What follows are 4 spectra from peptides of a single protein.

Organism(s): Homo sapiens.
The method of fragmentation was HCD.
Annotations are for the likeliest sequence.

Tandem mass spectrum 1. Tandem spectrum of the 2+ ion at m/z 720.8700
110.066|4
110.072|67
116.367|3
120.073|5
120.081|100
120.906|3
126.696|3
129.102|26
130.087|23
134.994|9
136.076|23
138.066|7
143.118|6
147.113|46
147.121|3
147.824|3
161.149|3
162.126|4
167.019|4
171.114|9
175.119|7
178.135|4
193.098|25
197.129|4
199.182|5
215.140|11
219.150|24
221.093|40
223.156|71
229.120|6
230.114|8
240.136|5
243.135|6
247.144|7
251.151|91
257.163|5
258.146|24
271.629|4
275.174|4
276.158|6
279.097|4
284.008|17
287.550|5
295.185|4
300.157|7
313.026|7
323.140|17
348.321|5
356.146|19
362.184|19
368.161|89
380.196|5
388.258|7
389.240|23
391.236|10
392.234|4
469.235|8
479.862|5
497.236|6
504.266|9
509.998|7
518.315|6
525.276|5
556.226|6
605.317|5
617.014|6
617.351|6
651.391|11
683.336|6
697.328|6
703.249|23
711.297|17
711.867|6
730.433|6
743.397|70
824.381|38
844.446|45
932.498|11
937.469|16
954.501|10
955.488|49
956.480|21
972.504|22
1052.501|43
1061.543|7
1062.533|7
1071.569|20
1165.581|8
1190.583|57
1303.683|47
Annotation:
Imm-H 110.072
y1-H2O 129.102
y1-NH3 130.087
y1 147.113
int LE-CO 215.140
a2 223.156
int DI 229.120
int LE 243.135
b2 251.151
y2-H2O 258.146
y2 276.158
b6²⁺ 356.146
b3-H2O 362.184
b3 380.196
y3 389.240
b8²⁺ 469.235
y4 504.266
y5 617.351
b6 711.297
prec-H2O²⁺ 711.867
y6 730.433
b7 824.381
y8 932.498
b8 937.469
b9 1052.501
y9 1061.543
b10 1165.581
y10 1190.583
y11 1303.683
Match: HLEESDIIDLEK
Probability correct: 99%
Close rivals: n/a

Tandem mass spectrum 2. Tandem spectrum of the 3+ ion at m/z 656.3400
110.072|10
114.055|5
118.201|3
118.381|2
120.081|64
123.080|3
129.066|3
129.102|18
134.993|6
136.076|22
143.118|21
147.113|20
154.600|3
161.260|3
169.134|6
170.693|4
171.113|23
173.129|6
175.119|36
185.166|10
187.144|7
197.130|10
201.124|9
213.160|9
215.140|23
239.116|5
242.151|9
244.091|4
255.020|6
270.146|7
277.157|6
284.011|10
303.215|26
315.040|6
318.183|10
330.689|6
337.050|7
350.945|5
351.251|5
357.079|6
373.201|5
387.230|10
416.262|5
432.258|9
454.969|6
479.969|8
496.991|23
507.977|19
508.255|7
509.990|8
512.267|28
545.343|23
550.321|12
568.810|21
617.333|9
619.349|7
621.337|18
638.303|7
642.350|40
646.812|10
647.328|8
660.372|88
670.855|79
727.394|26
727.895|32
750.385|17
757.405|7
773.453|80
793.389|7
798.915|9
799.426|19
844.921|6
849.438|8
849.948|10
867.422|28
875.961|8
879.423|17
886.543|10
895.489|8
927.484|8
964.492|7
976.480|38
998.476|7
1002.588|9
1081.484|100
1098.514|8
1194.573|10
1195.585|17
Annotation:
Imm-H 110.072
b1 114.055
y1 175.119
a3 242.151
b3 270.146
y2 303.215
y5²⁺ 330.689
y6²⁺ 387.230
y3 432.258
b5 508.255
y4 545.343
b6 621.337
y5-H2O 642.350
y5 660.372
b7 750.385
y6 773.453
y13²⁺ 798.915
y14²⁺ 849.438
b8 879.423
y7 886.543
y16²⁺ 927.484
b10 1081.484
b11 1194.573
Match: [+42.0106]-AGVTHLEESDIIDLEKR
Probability correct: 90%
Close rivals: n/a

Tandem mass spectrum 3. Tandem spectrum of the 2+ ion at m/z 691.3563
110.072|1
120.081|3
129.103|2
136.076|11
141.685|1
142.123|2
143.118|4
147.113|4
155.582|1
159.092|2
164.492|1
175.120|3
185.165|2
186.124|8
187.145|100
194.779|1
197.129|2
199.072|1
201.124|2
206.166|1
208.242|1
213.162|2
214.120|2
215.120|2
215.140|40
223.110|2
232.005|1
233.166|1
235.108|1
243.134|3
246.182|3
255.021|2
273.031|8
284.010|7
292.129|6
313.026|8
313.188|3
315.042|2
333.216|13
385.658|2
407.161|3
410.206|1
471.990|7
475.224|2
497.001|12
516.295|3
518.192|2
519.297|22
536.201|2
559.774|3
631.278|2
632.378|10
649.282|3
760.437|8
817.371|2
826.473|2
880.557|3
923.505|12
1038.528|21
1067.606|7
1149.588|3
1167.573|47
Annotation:
y1-H2O 129.103
Imm-Y 136.076
y1 147.113
Imm-W 159.092
a2 187.145
b2-H2O 197.129
b2 215.140
int LE 243.134
y2 246.182
int YQ 292.129
y3 333.216
int DYQ 407.161
y4 519.297
int EDYQ 536.201
y5 632.378
y6 760.437
y7 923.505
y8 1038.528
y9 1167.573
Match: TLEDYQIWSVK
Probability correct: 99%
Close rivals: n/a

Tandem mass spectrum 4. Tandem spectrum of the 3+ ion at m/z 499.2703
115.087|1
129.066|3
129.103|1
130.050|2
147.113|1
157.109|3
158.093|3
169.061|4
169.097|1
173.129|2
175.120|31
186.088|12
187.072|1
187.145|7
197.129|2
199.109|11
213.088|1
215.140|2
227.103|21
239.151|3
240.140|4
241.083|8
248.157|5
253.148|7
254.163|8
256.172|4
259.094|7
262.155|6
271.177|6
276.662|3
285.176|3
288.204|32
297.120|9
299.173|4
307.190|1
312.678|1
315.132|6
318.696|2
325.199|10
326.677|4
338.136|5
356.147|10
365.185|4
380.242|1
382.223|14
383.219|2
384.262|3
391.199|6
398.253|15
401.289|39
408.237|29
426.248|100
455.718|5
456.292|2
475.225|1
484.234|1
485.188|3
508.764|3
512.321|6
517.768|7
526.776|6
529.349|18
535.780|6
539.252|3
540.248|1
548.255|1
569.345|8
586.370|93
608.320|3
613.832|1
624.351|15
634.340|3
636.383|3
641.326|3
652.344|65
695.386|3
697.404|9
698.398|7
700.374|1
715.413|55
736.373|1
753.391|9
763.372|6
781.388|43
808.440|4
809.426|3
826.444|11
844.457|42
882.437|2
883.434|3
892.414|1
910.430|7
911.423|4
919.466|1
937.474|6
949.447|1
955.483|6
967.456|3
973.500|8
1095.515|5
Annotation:
y1-H2O 157.109
y1-NH3 158.093
int EG-H2O 169.061
int PA 169.097
y1 175.120
int GQ 186.088
int EG 187.072
int TP 199.109
int PE 227.103
int EE-H2O 241.083
b5-H2O²⁺ 253.148
b2 254.163
int EE 259.094
b5²⁺ 262.155
y2-NH3 271.177
y5-NH3²⁺ 285.176
y2 288.204
int EGQ-H2O 297.120
int GQI 299.173
b3-H2O 307.190
int EGQ 315.132
b3 325.199
b6²⁺ 326.677
int PEE-H2O 338.136
int PEE 356.147
y3-NH3 384.262
b7²⁺ 391.199
a4 398.253
y3 401.289
b4-H2O 408.237
b4 426.248
b8²⁺ 455.718
b9-H2O²⁺ 475.225
b9²⁺ 484.234
int PEEE 485.188
y4-NH3 512.321
y9-H2O²⁺ 526.776
y4 529.349
y9²⁺ 535.780
b10-H2O²⁺ 539.252
b10²⁺ 548.255
y5-NH3 569.345
y5 586.370
a6 624.351
b6-H2O 634.340
b6 652.344
y6-H2O 697.404
y6 715.413
a7 753.391
b7-H2O 763.372
b7 781.388
y7-H2O 826.444
y7 844.457
a8 882.437
b8-H2O 892.414
b8 910.430
b9-H2O 949.447
y8-H2O 955.483
b9 967.456
y8 973.500
b10 1095.515
Match: RPATPEEEGQIIR
Probability correct: 99%
Close rivals: n/a

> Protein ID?
Ubiquitin carboxyl-terminal hydrolase 32 (USP32, Q8NFA0).